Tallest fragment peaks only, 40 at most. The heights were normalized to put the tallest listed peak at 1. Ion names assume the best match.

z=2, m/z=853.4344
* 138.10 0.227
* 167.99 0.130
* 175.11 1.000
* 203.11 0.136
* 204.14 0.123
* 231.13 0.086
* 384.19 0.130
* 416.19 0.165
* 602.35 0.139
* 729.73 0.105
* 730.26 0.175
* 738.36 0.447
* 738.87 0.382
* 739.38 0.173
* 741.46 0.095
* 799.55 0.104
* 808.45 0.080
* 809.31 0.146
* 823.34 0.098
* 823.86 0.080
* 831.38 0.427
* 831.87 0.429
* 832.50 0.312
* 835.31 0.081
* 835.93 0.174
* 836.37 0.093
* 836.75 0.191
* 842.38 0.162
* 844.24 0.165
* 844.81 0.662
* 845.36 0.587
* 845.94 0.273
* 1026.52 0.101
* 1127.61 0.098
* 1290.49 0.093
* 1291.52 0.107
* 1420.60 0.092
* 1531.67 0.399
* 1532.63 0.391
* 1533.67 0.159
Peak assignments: y1 at 175.11; y3 at 416.19; y5 at 602.35; y13(2+) at 738.36; b2 at 231.13; b12 at 1290.49; b14 at 1531.67; y6-NH3 at 741.46; y7-NH3 at 842.38; y9-NH3 at 1026.52; y10-NH3 at 1127.61; b4-H2O at 384.19; a2 at 203.11; p-H2O(2+) at 844.81; p-NH3(2+) at 845.36; b14 M+1 at 1532.63
Proposed peptide: TEGNC[+57.0215]TALTRGELKR
Assignment confidence: 0.90
Runners-up: none
Molecular formula: C68H120N24O25S
Calculated monoisotopic mass: 1704.8577 Da
Precursor error: -2.0 ppm
Bond coverage: 4 of 14
Protein's organism: Homo sapiens
Neutral mass: 1704.854 Da
Order not shown by the fragments: T1-E2, G3-R10, G11-E12, L13-K14

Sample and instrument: Species of origin: Homo sapiens. Recorded for this sample: material: cervical cytology cells (ThinPrep liquid-based sample); method: Orbitrap Fusion Lumos, DDA. Proteins were digested with trypsin. Fragment m/z values are accurate only to about 0.5.